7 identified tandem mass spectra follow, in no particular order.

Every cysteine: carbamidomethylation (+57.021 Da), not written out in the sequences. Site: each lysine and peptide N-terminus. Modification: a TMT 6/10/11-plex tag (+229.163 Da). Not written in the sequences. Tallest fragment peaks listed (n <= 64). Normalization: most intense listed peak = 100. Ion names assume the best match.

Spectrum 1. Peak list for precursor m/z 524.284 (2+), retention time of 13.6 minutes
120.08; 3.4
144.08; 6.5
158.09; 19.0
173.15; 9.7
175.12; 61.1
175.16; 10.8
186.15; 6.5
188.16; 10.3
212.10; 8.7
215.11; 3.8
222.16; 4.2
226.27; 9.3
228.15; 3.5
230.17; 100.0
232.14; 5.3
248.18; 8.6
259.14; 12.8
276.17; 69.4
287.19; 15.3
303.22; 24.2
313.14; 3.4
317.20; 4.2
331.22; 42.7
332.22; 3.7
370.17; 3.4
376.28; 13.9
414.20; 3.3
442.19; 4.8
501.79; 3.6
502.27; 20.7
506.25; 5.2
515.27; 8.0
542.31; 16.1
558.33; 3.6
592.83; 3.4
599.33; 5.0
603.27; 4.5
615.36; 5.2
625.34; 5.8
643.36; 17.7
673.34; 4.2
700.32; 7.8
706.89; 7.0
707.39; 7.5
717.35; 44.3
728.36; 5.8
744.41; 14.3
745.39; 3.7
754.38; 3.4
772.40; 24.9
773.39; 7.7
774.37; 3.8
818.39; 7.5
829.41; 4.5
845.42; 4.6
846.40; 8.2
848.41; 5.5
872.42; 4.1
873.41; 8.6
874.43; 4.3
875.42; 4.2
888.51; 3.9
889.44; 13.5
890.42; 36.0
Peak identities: 175.12: y1 +R, 276.17: y2 +T, 506.25: y4 +TE, 717.35: y6 +PN, 331.22: b1 +T, 542.31: b3 +PN, 643.36: b4 +T, 772.40: b5 +E, 158.09: y1-NH3, 259.14: y2-NH3, 603.27: y5-NH3, 700.32: y6-NH3, 303.22: a1, 744.41: a5, 212.10: PN internal, 442.19: PNTE internal, 230.17: cleaved tag
Proposed peptides:
- TPNTETR (prob. 95%)
Calculated monoisotopic mass: 1046.5559 Da | Organism: Homo sapiens | Residues whose order the peaks leave open: P2-N3

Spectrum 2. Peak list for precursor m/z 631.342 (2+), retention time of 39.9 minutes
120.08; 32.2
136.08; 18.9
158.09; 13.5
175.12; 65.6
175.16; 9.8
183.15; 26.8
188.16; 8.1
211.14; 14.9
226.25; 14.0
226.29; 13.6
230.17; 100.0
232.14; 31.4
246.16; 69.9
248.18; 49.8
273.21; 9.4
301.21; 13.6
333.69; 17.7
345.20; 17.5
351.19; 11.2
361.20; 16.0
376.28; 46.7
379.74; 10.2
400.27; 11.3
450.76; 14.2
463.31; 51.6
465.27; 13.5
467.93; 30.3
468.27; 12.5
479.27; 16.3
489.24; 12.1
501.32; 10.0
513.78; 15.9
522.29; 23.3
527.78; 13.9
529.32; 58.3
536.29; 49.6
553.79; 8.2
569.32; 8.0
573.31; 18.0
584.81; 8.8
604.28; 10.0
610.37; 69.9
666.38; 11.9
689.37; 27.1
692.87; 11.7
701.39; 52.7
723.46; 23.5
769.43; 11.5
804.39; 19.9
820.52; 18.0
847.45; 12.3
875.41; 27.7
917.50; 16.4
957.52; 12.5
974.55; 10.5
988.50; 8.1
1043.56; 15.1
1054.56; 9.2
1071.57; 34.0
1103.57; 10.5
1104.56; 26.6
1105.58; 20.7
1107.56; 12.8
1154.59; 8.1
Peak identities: 175.12: y1 +R, 689.37: y6, 917.50: y8 +LD, 345.20: b1 +D, 573.31: b3 +LD, 804.39: b5 +AC, 875.41: b6 +A, 988.50: b7 +L, 158.09: y1-NH3, 230.17: cleaved tag
Proposed peptides:
- DLDACALVR (prob. 90%)
Calculated monoisotopic mass: 1260.6699 Da | Organism: Homo sapiens | Residues whose order the peaks leave open: L2-D3, A4-C5

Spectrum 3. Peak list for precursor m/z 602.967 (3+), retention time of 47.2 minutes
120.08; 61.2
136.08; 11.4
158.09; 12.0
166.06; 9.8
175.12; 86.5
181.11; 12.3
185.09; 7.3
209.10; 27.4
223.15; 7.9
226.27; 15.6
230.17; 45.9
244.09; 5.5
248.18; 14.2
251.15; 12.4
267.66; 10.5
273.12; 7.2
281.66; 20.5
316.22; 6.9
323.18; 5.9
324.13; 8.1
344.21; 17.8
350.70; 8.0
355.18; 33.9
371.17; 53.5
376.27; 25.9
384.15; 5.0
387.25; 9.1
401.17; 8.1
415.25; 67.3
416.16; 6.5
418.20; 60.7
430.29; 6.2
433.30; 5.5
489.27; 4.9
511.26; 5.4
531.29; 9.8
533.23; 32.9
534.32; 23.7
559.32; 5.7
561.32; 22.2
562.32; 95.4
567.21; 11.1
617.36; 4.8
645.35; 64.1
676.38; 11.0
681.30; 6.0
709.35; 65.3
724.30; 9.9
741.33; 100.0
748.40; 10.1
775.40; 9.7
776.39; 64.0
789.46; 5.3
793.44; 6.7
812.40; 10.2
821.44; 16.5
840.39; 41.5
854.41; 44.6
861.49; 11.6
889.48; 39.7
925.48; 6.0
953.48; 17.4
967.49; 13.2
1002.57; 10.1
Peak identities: 175.12: y1 +R, 418.20: y3 +QD, 533.23: y4 +D, 741.33: y6 +HA, 371.17: y6++, 854.41: y7 +I, 967.49: y8 +L, 344.21: b1 +N, 415.25: b2 +A, 562.32: b3 +F, 709.35: b4 +M[Oxidation], 840.39: b5 +M, 953.48: b6 +L, 158.09: y1-NH3, 273.12: y2-NH3, 401.17: y3-NH3, 724.30: y6-NH3, 645.35: b4-CH4SO, 776.39: b5-CH4SO, 889.48: b6-CH4SO, 1002.57: b7-CH4SO, 316.22: a1, 387.25: a2, 534.32: a3, 812.40: a5, 925.48: a6, 181.11: HA-CO internal, 209.10: HA internal, 223.15: IH-CO internal, 244.09: DQ internal, 251.15: IH internal, 324.13: HAD internal, 120.08: imm(F), 230.17: cleaved tag
Proposed peptides:
- NAFM[Oxidation]MLIHADQDR (prob. 99%)
Calculated monoisotopic mass: 1805.8756 Da | Organism: Homo sapiens | Residues whose order the peaks leave open: H8-A9, Q11-D12

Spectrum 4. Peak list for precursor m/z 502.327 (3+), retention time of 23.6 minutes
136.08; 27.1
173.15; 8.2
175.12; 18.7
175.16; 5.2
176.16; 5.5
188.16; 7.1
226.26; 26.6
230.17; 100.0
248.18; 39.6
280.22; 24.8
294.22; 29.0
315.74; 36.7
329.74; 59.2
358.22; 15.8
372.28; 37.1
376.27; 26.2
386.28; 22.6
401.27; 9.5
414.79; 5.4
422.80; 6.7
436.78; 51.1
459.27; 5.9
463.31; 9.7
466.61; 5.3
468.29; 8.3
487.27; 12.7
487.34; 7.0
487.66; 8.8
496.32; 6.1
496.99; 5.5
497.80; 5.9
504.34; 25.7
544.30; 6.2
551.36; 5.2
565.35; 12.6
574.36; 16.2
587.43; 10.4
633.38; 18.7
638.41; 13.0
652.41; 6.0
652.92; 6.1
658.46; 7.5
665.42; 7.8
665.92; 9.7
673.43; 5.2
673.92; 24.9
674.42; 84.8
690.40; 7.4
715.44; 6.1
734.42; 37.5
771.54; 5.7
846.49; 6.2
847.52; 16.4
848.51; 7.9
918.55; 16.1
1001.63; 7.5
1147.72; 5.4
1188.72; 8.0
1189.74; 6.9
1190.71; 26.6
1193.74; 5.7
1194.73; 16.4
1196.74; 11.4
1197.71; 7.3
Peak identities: 376.27: y1 +K, 504.34: y2 +Q, 633.38: y3 +E, 734.42: y4 +T, 918.55: y6 +AI, 587.43: b1 +K, 294.22: b1++, 658.46: b2 +A, 329.74: b2++, 771.54: b3 +I, 386.28: b3++, 1001.63: b5 +TE, 565.35: b6++ +Q, 496.32: precursor-H2O+++, 230.17: cleaved tag
Proposed peptides:
- KAITEQK (prob. 99%)
Calculated monoisotopic mass: 1503.9593 Da | Organism: Homo sapiens | Residues whose order the peaks leave open: none

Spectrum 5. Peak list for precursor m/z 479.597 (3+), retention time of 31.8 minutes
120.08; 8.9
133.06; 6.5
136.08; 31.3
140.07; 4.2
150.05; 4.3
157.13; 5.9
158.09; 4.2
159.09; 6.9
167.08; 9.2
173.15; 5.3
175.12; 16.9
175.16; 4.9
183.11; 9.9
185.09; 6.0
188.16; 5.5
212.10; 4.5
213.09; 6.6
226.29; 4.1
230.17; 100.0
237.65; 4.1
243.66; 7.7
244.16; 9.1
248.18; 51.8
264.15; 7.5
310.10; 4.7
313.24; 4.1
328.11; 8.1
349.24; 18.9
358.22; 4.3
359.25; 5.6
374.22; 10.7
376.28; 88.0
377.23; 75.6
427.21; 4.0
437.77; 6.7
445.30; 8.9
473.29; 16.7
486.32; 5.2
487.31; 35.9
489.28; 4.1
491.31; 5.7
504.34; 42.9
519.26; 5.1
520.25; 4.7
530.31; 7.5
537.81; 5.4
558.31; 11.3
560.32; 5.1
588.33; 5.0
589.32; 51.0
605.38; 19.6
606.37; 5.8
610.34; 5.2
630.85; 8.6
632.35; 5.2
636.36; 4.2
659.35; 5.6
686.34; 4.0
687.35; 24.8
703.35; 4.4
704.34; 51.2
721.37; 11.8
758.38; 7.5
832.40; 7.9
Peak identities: 376.28: y1 +K, 504.34: y2 +Q, 605.38: y3 +T, 377.23: b1 +F, 589.32: b3 +PD, 704.34: b4 +D, 832.40: b5 +Q, 359.25: y1-NH3, 486.32: y2-H2O, 487.31: y2-NH3, 244.16: y2-NH3++, 686.34: b4-H2O, 349.24: a1, 185.09: PD-CO internal, 213.09: PD internal, 328.11: PDD internal, 120.08: imm(F), 230.17: cleaved tag
Proposed peptides:
- FPDDQTQK (prob. 99%)
Calculated monoisotopic mass: 1435.7713 Da | Organism: Homo sapiens | Residues whose order the peaks leave open: P2-D3

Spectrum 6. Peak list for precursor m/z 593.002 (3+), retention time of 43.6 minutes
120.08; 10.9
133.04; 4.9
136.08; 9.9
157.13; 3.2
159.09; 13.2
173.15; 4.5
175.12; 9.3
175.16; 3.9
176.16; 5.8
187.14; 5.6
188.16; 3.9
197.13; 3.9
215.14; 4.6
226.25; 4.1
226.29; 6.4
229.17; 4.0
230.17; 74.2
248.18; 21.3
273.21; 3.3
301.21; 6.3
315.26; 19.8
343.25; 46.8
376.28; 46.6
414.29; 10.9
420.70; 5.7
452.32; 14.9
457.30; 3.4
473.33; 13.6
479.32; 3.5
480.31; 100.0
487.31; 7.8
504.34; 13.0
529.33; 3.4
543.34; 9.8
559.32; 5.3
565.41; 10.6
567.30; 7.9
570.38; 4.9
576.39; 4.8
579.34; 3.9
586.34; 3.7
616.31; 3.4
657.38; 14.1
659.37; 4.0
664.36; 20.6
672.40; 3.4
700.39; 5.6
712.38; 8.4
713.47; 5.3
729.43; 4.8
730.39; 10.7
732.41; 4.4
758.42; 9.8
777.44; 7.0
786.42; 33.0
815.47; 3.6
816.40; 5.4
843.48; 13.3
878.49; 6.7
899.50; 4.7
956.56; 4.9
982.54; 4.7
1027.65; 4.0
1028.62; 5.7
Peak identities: 376.28: y1 +K, 504.34: y2 +Q, 664.36: y3 +C, 777.44: y4 +L, 878.49: y5 +T, 343.25: b1 +L, 414.29: b2 +A, 543.34: b3 +E, 657.38: b4 +N, 786.42: b5 +E, 899.50: b6 +I, 487.31: y2-NH3, 982.54: b7-H2O, 315.26: a1, 758.42: a5, 133.04: imm(C(cam)), 230.17: cleaved tag
Proposed peptides:
- LAENEITLCQK (prob. 99%)
Calculated monoisotopic mass: 1775.9857 Da | Organism: Homo sapiens | Residues whose order the peaks leave open: none

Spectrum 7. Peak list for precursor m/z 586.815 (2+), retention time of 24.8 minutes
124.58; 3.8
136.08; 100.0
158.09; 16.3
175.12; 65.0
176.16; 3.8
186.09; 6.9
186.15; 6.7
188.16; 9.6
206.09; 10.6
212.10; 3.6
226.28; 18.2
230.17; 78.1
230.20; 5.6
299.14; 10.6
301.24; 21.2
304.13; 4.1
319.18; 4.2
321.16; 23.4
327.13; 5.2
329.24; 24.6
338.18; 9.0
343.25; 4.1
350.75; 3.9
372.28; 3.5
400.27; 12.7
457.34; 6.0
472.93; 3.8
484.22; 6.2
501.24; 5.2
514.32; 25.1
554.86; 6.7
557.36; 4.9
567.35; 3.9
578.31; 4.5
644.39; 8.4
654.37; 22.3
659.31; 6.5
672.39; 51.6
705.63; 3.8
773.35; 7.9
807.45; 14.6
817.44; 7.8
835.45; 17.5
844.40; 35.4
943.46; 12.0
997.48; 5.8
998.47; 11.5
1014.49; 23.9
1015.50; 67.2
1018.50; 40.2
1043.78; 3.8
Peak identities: 175.12: y1 +R, 338.18: y2 +Y, 501.24: y3 +Y, 659.31: y5 +AS, 773.35: y6 +N, 844.40: y7 +A, 329.24: b1 +V, 400.27: b2 +A, 514.32: b3 +N, 672.39: b5 +AS, 835.45: b6 +Y, 158.09: y1-NH3, 321.16: y2-NH3, 484.22: y3-NH3, 567.35: b4-H2O, 654.37: b5-H2O, 817.44: b6-H2O, 301.24: a1, 372.28: a2, 644.39: a5, 807.45: a6, 578.31: precursor-NH3++, 186.09: AN internal, 299.14: YY-CO internal, 327.13: YY internal, 136.08: imm(Y), 230.17: cleaved tag
Proposed peptides:
- VANASYYR (prob. 99%)
Calculated monoisotopic mass: 1171.6189 Da | Organism: Homo sapiens | Residues whose order the peaks leave open: A4-S5

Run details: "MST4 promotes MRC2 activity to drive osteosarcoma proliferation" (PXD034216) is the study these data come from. Organism: Homo sapiens. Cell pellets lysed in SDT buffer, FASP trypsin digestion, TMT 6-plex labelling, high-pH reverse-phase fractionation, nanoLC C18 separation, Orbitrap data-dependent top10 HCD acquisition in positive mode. The sample: strain: SaOS-2; material: osteosarcoma cells; tmt mix: MST4 overexpression and empty vector control, three replicates each. Digest: trypsin. MS2 spectra: HCD, acquired on Orbitrap Fusion.